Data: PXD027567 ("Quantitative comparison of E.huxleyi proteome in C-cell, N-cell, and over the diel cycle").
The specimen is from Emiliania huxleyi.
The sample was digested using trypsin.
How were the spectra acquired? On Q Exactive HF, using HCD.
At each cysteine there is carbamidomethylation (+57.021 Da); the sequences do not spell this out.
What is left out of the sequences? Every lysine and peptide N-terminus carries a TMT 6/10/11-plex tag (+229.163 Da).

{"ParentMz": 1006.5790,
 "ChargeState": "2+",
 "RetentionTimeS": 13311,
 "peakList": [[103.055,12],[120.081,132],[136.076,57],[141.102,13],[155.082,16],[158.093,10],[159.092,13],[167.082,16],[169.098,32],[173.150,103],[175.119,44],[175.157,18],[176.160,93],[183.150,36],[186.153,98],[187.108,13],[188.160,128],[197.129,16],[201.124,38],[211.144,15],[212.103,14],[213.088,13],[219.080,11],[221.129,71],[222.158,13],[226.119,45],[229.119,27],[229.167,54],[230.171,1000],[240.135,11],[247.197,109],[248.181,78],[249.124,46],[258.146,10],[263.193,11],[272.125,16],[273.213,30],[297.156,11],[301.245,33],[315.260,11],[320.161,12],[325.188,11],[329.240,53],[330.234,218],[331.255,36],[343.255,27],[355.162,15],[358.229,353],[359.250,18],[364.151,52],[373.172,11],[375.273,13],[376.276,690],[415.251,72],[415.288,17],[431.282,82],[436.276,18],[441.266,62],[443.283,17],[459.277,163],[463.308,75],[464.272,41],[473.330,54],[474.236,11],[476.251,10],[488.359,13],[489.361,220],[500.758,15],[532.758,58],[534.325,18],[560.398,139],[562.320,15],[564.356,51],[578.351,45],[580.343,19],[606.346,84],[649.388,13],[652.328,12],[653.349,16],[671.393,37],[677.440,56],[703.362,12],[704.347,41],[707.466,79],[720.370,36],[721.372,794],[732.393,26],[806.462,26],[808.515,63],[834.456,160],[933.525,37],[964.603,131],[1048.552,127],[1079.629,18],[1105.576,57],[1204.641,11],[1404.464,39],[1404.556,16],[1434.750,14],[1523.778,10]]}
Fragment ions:
376.276 → y1 +K
489.361 → y2 +I
560.398 → y3 +A
707.466 → y4 +F
808.515 → y5 +T
964.603 → y7 +GV
1079.629 → y8 +D
358.229 → b1 +Q
459.277 → b2 +T
606.346 → b3 +F
721.372 → b4 +D
834.456 → b5 +I
933.525 → b6 +V
1048.552 → b7 +D
1105.576 → b8 +G
1204.641 → b9 +V
359.250 → y1-NH3
441.266 → b2-H2O
703.362 → b4-H2O
704.347 → b4-NH3
1434.750 → b11-H2O
330.234 → a1
431.282 → a2
578.351 → a3
806.462 → a5
201.124 → int VT
221.129 → int TF-CO
229.119 → int DI
240.135 → int GVT-H2O
249.124 → int TF
258.146 → int GVT
272.125 → int VDG
320.161 → int TFA
364.151 → int TFD
373.172 → int DGVT
120.081 → imm. F
230.171 → tag ion
What it could be:
1. QTFDIVDGVTFAIK, probability 0.99
Modified residues: only the fixed ones
Formula: C88[13C]8H152N18[15N]2O26
Precursor mass error: +1.9 ppm
Bonds covered: 13 of 13
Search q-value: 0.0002
Precursor neutral mass: 2011.143 Da
Order not shown by the fragments: none